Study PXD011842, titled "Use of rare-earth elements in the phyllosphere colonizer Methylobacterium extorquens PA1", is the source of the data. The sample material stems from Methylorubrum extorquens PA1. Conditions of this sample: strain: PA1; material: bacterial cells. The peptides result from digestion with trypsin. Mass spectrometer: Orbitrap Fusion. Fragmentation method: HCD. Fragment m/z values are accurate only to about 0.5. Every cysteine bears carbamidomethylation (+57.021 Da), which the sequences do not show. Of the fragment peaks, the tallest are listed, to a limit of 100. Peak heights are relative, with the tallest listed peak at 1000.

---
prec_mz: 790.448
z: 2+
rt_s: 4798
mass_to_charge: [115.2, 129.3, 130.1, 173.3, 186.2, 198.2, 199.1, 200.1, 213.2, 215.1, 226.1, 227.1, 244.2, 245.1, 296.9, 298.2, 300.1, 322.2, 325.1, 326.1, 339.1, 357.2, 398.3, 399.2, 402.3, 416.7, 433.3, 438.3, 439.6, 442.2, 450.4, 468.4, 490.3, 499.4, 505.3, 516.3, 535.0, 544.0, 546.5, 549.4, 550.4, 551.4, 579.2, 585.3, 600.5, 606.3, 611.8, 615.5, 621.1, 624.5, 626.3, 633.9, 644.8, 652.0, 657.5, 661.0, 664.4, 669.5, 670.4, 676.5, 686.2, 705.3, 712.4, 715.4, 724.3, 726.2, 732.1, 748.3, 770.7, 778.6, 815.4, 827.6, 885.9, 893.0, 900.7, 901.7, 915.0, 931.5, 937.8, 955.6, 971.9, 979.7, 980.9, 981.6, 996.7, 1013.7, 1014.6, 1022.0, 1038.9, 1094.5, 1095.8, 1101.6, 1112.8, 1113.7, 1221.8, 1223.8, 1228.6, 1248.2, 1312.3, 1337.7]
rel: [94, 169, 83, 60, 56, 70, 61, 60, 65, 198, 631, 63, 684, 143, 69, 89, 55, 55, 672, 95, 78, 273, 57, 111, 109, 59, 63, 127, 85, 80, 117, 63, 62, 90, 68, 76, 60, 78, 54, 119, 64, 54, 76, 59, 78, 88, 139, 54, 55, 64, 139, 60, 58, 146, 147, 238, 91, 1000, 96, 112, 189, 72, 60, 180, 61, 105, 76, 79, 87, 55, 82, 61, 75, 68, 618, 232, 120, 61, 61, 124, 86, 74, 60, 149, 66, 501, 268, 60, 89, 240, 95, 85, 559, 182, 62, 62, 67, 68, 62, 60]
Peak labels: 129.3: y1-H2O, 130.1: y1-NH3, 215.1: a2, 226.1: y2-H2O, 244.2: y2, 322.2: b3-H2O, 357.2: y3, 438.3: y4-H2O, 450.4: b4-H2O, 468.4: b4, 549.4: b5-H2O, 621.1: y11²⁺, 669.5: y12²⁺, 715.4: y6, 726.2: y13²⁺, 900.7: y8, 901.7: y8 iso1, 979.7: b9-NH3, 1013.7: y9, 1014.6: y9 iso1, 1112.8: y10, 1113.7: y10 iso1, 1337.7: y12
Ranked matches:
  ELPQVLGQMQVLPK | very strong, 99%
Modifications: none; Monoisotopic mass: 1578.8803 Da; Precursor neutral mass: 1578.881 Da